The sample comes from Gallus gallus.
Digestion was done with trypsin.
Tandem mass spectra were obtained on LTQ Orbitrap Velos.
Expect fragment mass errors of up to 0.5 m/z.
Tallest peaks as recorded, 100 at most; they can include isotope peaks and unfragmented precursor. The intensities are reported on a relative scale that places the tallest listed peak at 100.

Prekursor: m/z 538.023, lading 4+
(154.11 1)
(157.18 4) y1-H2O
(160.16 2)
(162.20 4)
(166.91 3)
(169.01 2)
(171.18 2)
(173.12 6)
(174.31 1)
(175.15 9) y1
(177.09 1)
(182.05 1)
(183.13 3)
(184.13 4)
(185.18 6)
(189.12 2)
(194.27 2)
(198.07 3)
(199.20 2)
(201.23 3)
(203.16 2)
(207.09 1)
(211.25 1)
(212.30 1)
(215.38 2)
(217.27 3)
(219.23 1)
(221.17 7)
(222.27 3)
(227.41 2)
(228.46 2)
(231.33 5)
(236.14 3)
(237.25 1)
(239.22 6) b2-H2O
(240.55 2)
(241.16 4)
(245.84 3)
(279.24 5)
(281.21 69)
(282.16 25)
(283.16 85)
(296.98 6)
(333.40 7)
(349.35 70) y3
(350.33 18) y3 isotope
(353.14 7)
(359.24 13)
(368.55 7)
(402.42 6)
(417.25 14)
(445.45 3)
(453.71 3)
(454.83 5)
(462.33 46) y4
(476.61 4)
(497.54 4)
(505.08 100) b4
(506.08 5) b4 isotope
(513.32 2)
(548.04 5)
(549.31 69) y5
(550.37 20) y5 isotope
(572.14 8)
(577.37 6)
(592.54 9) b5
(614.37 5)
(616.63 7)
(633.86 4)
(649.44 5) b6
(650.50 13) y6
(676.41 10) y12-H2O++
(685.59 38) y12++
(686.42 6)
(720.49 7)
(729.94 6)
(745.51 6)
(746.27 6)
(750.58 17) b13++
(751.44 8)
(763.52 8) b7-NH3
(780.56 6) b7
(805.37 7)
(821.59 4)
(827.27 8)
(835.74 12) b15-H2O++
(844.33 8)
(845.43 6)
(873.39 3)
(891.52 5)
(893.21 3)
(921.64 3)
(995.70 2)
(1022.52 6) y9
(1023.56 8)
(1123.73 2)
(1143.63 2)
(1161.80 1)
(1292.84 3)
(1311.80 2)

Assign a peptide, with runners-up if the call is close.
KKTFSGMPIHENETSISSR
Assignment confidence: 0.99